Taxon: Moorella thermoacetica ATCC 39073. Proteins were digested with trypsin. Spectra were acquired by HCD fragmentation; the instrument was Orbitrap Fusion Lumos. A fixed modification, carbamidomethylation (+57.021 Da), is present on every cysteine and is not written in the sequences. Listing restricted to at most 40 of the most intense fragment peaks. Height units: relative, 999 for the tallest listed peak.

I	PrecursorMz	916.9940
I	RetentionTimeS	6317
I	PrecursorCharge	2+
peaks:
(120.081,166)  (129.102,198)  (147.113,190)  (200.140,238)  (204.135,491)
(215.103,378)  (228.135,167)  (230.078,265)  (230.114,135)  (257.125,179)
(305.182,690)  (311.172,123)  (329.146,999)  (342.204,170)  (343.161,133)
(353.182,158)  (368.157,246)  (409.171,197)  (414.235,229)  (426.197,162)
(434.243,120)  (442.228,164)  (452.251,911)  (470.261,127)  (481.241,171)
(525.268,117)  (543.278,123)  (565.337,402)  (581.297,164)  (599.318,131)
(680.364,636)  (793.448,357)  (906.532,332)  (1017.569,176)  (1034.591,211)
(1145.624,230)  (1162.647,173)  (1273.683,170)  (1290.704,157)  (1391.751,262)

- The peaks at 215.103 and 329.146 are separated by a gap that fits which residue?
  The match is asparagine (N): gap 114.043, residue mass 114.043.

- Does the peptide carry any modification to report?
  No.

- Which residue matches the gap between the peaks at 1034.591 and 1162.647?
  The gap is 128.056, which matches glutamine (Q), residue mass 128.059.

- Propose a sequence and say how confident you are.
  1) VDNLTQQQLIDIFTGK	0.99

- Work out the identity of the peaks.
  147.11 y1; 204.14 y2; 305.18 y3; 452.25 y4; 565.34 y5; 680.36 y6; 793.45 y7; 906.53 y8; 1034.59 y9; 1162.65 y10; 1290.70 y11; 1391.75 y12; 215.10 b2; 329.15 b3; 442.23 b4; 543.28 b5; 129.10 y1-H2O; 434.24 y4-H2O; 1017.57 y9-NH3; 1145.62 y10-NH3; 1273.68 y11-NH3; 525.27 b5-H2O; 414.24 a4; 200.14 NL-CO internal; 228.14 NL internal; 230.08 DN internal; 230.11 TQ internal; 257.13 QQ internal; 342.20 LID internal; 343.16 DNL internal; 470.26 QLID internal; 120.08 immonium F

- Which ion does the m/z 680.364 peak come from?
  The ion y6 gives the peak at m/z 680.364; it corresponds to the last 6 residues (DIFTGK), charge 1+.

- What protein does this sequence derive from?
  Phosphate-binding protein (Moth_0473, Q2RL86), residues 138 to 153; the same sequence is also encoded elsewhere (other genes: 1).

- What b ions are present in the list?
  b2, b3, b4 and b5.

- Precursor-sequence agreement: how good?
  The theoretical value, m/z 916.9913, yields a relative error of +3.0 ppm.